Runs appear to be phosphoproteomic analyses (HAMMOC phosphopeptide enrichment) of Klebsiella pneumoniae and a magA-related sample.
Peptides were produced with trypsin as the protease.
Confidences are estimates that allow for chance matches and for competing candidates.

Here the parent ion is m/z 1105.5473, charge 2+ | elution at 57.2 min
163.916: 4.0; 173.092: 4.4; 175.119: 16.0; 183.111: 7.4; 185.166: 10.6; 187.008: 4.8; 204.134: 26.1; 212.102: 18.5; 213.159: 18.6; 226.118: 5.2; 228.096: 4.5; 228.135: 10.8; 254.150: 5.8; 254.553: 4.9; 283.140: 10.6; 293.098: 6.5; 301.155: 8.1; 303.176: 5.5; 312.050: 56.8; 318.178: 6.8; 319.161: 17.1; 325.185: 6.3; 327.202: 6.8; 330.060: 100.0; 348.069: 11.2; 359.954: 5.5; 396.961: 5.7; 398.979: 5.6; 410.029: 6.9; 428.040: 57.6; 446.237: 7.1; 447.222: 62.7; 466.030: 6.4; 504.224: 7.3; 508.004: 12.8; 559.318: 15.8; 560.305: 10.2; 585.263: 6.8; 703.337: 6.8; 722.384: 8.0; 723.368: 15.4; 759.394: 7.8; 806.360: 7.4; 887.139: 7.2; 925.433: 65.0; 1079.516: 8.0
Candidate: VIGTATSESGAQAISDYLGANGK
Confidence in the match: good
Close rivals: none in contention
Mods: none; Molecular formula: C93H152N26O36; Calculated mass: 2209.0863 Da; Precursor mass error: -2.8 ppm; Explained intensity: 15%; Bonds covered: 7 of 22
Interpreted peaks: 185.166 a2, 204.134 y2, 213.159 b2, 301.155 y3-17, 318.178 y3, 446.237 y5, 559.318 y6, 722.384 y7, 759.394 b8